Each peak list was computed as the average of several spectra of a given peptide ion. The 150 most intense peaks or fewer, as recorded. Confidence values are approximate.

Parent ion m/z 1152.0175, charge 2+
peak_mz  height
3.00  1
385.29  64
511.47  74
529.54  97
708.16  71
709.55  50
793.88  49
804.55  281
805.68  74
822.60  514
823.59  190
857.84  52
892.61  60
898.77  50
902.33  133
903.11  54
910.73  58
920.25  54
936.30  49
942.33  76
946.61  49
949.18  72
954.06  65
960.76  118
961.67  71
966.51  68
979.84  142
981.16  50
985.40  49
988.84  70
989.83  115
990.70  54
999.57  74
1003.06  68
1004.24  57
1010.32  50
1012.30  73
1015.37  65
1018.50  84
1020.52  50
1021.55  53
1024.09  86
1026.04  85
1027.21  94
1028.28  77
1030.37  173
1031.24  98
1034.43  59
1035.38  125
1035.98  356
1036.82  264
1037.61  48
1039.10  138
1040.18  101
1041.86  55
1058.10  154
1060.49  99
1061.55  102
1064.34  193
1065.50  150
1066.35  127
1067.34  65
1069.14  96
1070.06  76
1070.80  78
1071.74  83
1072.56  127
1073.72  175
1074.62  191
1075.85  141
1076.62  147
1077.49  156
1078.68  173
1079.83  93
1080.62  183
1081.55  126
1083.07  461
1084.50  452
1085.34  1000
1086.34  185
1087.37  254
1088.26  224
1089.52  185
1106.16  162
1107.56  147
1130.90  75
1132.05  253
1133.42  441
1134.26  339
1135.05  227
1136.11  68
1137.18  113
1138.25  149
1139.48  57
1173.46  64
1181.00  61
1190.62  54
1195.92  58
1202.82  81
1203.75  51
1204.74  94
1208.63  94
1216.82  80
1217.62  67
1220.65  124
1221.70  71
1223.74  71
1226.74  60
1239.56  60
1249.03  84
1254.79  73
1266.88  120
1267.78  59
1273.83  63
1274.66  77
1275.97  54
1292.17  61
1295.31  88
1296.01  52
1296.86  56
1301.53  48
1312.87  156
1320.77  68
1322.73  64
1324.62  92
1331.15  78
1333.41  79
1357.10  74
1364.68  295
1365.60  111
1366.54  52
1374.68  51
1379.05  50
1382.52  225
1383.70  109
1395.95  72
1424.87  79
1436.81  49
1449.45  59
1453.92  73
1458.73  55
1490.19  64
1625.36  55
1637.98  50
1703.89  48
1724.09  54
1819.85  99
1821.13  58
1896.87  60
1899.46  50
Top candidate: [Dimethyl]-LSSS[Phospho]PQ[Deamidated]C[Carbamidomethyl]TLSGSS[Phospho]PPVGSLPK[Dimethyl]
How sure: uncertain, 50%
Alternative assignments: [Dimethyl]-LSS[Phospho]SPQ[Deamidated]C[Carbamidomethyl]TLSGSS[Phospho]PPVGSLPK[Dimethyl] (outside chance, 15%); [Dimethyl]-LS[Phospho]SSPQ[Deamidated]C[Carbamidomethyl]TLSGSS[Phospho]PPVGSLPK[Dimethyl] (outside chance, 5%)
These differ only in where the modification sits.
Assigned peaks for the leading candidate: 822.60 = y8; 823.59 = y8 isotope; 942.33 = a8; 985.40 = b9-H3PO4; 1035.38 = y11-H3PO4; 1072.56 = b10-H3PO4 or y20-H2O++; 1076.62 = y10; 1083.07 = b9; 1133.42 = y11; 1134.26 = y11 isotope; 1220.65 = y12; 1221.70 = y12 isotope

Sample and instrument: Organism of origin: Arabidopsis thaliana. Precursors were fragmented using CID. Fragments were measured at unit resolution, so match them within 0.5 m/z.